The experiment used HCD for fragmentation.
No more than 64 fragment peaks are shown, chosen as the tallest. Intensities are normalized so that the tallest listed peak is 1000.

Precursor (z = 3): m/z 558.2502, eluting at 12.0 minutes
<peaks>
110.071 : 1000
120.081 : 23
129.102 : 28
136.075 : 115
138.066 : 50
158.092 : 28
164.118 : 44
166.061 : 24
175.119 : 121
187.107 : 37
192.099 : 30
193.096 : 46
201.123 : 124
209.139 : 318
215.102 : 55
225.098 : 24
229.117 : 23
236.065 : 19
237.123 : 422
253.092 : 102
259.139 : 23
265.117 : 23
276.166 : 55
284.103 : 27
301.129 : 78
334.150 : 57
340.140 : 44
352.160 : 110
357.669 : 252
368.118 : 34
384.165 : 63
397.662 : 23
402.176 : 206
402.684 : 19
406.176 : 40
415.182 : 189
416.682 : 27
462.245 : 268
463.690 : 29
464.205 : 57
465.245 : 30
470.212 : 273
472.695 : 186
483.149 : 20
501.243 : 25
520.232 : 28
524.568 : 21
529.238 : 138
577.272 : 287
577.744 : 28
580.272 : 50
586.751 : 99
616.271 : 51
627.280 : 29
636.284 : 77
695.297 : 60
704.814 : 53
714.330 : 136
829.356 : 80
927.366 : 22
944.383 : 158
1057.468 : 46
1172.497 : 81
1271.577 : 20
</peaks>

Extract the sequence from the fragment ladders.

Since the precursor at m/z 558.2502 has charge 3+, its neutral mass is 1671.729 Da.

y series from the C-terminal end, starting value H2O + H+ (19.018):
y1 175.119: +156.101 = R
y2 276.166: +101.047 = T
y3 462.245: +186.079 = W
y4 577.272: +115.027 = D
y5 714.330: +137.058 = H
y6 829.356: +115.026 = D
y7 944.383: +115.027 = tentatively D
y8 1057.468: +113.085 = L/I
y9 1172.497: +115.029 = D
Beyond the last y ion, up to the whole peptide (MH+): 500.24 = residues left unassigned

b ladder (N-terminus first), start = proton (1.007):
b2 265.117: +264.110 = a gap that could be T + Y
b3 402.176: +137.059 = H
b4 501.243: +99.067 = V
b5 616.271: +115.028 = D

Result: <264.110>HVDL<115.027>DHDWTR, incomplete where a mass is shown. L = Leu or Ile.

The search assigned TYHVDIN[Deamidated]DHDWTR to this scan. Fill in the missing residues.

264.110 Da is TY, whose residues add up to 264.111.
115.027 Da is N[Deamidated], whose residues add up to 115.027.
Peptide mass: 1671.728 Da (calculated).

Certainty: 0.99
Explained peaks: 110.071 = immonium H, 136.075 = immonium Y, 158.092 = y1-NH3, 175.119 = y1, 187.107 = internal VD-CO, 201.123 = internal DI-CO, 215.102 = internal VD, 225.098 = internal DH-CO, 229.117 = internal DI, 237.123 = a2, 253.092 = internal DH, 259.139 = y2-NH3, 265.117 = b2, 276.166 = y2, 301.129 = internal YH, 352.160 = internal HVD, 357.669 = y5++, 368.118 = internal N[Deamidated]DH, 384.165 = b3-H2O, 402.176 = b3, 406.176 = y6-H2O++, 415.182 = y6++, 462.245 = y3, 463.690 = y7-H2O++, 465.245 = internal HVDI, 470.212 = y11+++, 472.695 = y7++, 483.149 = internal N[Deamidated]DHD, 501.243 = b4, 520.232 = y8-H2O++, 524.568 = y12+++, 529.238 = y8++, 577.272 = y4, 577.744 = y9-H2O++, 586.751 = y9++, 616.271 = b5, 627.280 = y10-H2O++, 636.284 = y10++, 704.814 = y11++, 714.330 = y5, 829.356 = y6, 944.383 = y7, 1057.468 = y8, 1172.497 = y9